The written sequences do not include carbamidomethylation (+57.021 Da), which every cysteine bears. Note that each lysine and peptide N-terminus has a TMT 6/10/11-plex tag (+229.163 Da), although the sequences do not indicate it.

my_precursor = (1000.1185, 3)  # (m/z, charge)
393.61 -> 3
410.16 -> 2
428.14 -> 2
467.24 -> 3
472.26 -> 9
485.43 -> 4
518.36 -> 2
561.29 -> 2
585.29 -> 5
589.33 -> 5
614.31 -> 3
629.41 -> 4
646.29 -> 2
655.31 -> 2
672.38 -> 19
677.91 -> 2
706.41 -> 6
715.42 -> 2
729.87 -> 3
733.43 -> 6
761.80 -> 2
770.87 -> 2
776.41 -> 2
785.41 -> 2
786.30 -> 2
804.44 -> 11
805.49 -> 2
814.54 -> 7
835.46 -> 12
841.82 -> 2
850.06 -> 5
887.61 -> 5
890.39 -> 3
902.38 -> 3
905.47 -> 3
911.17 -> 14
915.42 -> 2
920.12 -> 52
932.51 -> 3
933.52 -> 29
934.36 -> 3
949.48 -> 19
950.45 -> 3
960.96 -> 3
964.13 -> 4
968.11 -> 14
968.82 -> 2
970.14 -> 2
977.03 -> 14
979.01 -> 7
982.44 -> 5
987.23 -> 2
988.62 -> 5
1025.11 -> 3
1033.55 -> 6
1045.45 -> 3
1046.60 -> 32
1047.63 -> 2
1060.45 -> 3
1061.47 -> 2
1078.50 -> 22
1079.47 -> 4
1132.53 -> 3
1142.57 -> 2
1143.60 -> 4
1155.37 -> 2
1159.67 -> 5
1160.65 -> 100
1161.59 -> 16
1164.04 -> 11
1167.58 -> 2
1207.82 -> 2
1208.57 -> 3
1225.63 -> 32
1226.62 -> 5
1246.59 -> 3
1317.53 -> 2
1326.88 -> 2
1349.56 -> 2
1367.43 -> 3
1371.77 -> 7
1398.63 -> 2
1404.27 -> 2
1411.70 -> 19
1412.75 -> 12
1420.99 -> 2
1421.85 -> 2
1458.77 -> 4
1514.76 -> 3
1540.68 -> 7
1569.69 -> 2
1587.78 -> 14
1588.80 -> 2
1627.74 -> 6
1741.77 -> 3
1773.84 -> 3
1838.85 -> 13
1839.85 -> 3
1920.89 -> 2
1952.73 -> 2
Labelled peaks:
y3+: 472.26
y4+: 585.29
y5+: 672.38
y6+: 835.46
y7+: 949.48
y8+: 1078.50
y9+: 1225.63
y10+: 1411.70
y10++: 706.41
y11+: 1540.68
y12+: 1627.74
y12++: 814.54
y13+: 1741.77
y14+: 1838.85
y14++: 920.12
y15++: 977.03
y16++: 1033.55
y23++: 1349.56
b3+: 518.36
b4+: 589.33
b5+: 646.29
b6+: 733.43
b7+: 804.44
b8+: 933.52
b9+: 1046.60
b10+: 1160.65
b12+: 1371.77
b13+: 1458.77
b13++: 729.87
b14+: 1587.78
b15+: 1773.84
b15++: 887.61
b16+: 1920.89
b16++: 960.96
b19++: 1164.04
y9-NH3+: 1208.57
y14-H2O++: 911.17
y15-H2O++: 968.11
b6-H2O+: 715.42
b10-H2O+: 1142.57
b10-NH3+: 1143.60
a7+: 776.41
a8+: 905.47
b7+ isotope: 805.49
b8+ isotope: 934.36
y7+ isotope: 950.45
b9+ isotope: 1047.63
y8+ isotope: 1079.47
b10+ isotope: 1161.59
y9+ isotope: 1226.62
b14+ isotope: 1588.80
y14+ isotope: 1839.85
Matches:
- ACGAGSAELNPNSEWFENYSLCHR | 0.99
Mods: only the fixed ones; Elemental formula: C125[13C]4H189N36[15N]O42S2; Calculated monoisotopic mass: 2997.3337 Da; Share of listed intensity explained: 80%; Bonds covered: 20 of 23; Precursor neutral mass: 2997.334 Da

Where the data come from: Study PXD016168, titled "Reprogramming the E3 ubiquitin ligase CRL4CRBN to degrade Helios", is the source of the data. organism=Homo sapiens. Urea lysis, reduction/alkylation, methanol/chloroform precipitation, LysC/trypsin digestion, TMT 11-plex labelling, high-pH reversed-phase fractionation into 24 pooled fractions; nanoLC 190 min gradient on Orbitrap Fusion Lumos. Recorded for this sample: run type: fraction series; strain: Jurkat; material: cells; health: T-cell acute lymphoblastic leukemia cell line; time: 4 hours; tmt channels: vehicle (DMSO) x3, ALV1 1 µM, ALV2 1 µM; fraction: 14. Protease used: trypsin. Setup: Orbitrap Fusion Lumos, CID. Fragment tolerance: 0.5 m/z.